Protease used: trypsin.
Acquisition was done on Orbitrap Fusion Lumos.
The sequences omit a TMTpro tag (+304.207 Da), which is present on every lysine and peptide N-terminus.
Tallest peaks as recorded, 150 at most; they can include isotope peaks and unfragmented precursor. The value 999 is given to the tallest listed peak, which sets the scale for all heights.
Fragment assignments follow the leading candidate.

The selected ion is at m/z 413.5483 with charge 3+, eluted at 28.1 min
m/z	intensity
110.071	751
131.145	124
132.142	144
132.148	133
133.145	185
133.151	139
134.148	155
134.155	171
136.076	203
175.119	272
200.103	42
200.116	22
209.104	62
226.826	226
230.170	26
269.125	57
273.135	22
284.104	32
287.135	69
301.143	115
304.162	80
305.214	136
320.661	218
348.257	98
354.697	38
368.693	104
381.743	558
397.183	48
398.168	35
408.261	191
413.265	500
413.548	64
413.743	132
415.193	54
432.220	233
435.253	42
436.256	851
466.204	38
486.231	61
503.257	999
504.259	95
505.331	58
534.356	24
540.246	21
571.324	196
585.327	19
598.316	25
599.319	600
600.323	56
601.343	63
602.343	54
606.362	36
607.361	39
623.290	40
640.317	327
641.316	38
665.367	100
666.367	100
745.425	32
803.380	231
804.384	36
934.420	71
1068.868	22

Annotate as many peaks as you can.
m/z 175.12: y1+
m/z 304.16: y2+
m/z 432.22: y3+
m/z 503.26: y4+
m/z 640.32: y5+
m/z 320.66: y5++
m/z 803.38: y6+
m/z 436.26: b1+
m/z 599.32: b2+
m/z 368.69: b3++
m/z 287.14: y2-NH3+
m/z 415.19: y3-NH3+
m/z 486.23: y4-NH3+
m/z 623.29: y5-NH3+
m/z 408.26: a1+
m/z 571.32: a2+
m/z 413.55: p+++
m/z 200.10: AQ internal
m/z 209.10: HA internal
m/z 466.20: HAQE internal
m/z 110.07: H immonium
m/z 136.08: Y immonium
m/z 305.21: whole tag
m/z 131.15: reporter ion
m/z 132.14: reporter ion
m/z 132.15: reporter ion
m/z 133.15: reporter ion
m/z 133.15: reporter ion
m/z 134.15: reporter ion
m/z 134.16: reporter ion
m/z 504.26: y4+ iso1
m/z 600.32: b2+ iso1
m/z 641.32: y5+ iso1
m/z 804.38: y6+ iso1

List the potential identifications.
1. MYHAQER, 99%

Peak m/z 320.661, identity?
For m/z 320.661, the assignment is y5++: the last 5 residues (HAQER), charge 2+.

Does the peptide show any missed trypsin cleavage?
It has none.